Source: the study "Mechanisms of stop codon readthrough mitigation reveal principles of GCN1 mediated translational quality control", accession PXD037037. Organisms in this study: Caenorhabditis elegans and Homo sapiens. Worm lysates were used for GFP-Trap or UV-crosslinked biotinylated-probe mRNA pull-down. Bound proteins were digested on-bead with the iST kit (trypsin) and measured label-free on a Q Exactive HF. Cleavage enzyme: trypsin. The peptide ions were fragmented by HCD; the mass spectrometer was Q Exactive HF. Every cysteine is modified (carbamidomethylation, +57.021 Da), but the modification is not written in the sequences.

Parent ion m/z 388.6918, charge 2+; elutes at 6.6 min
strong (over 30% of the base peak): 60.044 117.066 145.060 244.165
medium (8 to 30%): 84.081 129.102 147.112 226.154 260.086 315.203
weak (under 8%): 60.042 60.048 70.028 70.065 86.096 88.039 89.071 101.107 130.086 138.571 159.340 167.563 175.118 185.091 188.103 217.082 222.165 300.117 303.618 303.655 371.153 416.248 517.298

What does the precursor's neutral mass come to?
Taking the proton mass 1.00728 off the m/z and then multiplying by 2 gives 775.369 Da.

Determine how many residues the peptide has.
Length: 8 residues.

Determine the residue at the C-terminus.
K, that is, lysine.

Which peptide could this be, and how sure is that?
SGDTTAPK
Assignment confidence: 99%

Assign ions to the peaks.
147.112 -> y1+ +K, 244.165 -> y2+ +P, 315.203 -> y3+ +A, 416.248 -> y4+ +T, 517.298 -> y5+ +T, 145.060 -> b2+ +SG, 260.086 -> b3+ +D, 129.102 -> y1-H2O+, 130.086 -> y1-NH3+, 226.154 -> y2-H2O+, 60.044 -> a1+, 117.066 -> a2+, 217.082 -> int. DT, 70.065 -> P immonium, 84.081 -> K-NH3 immonium, 88.039 -> D immonium, 101.107 -> K immonium